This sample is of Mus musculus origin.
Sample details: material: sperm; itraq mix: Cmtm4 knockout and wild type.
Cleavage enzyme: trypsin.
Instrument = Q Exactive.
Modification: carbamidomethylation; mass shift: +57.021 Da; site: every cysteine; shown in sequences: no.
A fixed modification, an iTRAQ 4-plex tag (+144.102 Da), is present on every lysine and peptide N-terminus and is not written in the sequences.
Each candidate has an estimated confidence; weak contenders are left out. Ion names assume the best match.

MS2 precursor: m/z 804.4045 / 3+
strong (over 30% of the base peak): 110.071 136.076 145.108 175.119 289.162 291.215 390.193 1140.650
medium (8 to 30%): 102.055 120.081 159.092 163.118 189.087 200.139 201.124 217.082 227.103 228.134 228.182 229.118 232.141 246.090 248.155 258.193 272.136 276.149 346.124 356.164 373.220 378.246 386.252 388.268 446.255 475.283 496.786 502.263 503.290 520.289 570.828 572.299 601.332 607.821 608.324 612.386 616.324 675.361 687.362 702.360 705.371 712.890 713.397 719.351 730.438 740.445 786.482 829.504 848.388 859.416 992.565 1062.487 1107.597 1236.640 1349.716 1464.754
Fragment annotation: 291.215 (y1 +K); 503.290 (y3 +PD); 730.438 (y5 +AR); 829.504 (y6 +V); 992.565 (y7 +Y); 496.786 (y7^2); 1107.597 (y8 +D); 1236.640 (y9 +E); 1349.716 (y10 +L); 675.361 (y10^2); 1464.754 (y11 +D); 276.149 (b1 +M); 390.193 (b2 +N); 719.351 (b5 +LSE); 848.388 (b6 +E); 1062.487 (b8 +VD); 713.397 (y5-NH3); 572.299 (b4-H2O); 248.155 (a1); 475.283 (a3); 346.124 (int SEE); 102.055 (immonium E); 136.076 (immonium Y); 145.108 (whole tag)
Putative peptide: MNLSEEVDLEDYVARPDK
Match confidence: 0.99
Next best: none close
Modifications: only the fixed ones
Monoisotopic mass: 2410.1930 Da
Matched intensity: 43%
Neutral mass: 2410.192 Da